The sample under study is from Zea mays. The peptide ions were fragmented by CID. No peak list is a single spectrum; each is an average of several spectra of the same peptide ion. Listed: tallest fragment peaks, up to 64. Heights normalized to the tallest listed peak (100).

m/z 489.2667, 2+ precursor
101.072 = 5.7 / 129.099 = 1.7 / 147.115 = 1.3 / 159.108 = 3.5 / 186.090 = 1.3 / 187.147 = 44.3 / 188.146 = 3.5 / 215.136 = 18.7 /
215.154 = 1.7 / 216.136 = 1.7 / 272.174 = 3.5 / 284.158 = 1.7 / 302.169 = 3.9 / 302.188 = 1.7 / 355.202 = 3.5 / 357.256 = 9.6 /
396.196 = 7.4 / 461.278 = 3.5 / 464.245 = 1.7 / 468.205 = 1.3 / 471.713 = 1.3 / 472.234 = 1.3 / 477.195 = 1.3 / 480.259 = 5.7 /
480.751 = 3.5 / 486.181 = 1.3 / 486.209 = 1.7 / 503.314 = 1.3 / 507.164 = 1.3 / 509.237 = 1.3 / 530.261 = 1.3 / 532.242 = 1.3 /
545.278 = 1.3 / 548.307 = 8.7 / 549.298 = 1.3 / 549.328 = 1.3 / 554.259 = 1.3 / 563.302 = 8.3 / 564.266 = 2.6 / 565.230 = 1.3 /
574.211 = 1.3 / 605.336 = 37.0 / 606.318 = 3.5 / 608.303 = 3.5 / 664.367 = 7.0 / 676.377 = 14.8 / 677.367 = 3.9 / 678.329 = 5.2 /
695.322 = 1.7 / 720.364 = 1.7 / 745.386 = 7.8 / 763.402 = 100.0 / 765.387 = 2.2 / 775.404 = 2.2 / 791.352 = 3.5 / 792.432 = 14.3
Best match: TLSAGSSNLK
Estimated confidence: very strong, 99%
Mods: none | Formula: C40H72N12O16 | Matched intensity: 68% | Cleavages seen: 6 of 9 | Stretches of unproven order: T1-L2, S7-L9
Annotated peaks: 147.115 y1; 187.147 a2; 188.146 a2 13C; 215.136 b2; 216.136 b2 13C; 284.158 b3-18; 302.169 b3; 355.202 b4-18; 461.278 y4; 480.259 parent-18^2; 480.751 parent-17^2; 548.307 y5; 605.336 y6; 676.377 y7; 745.386 y8-18; 763.402 y8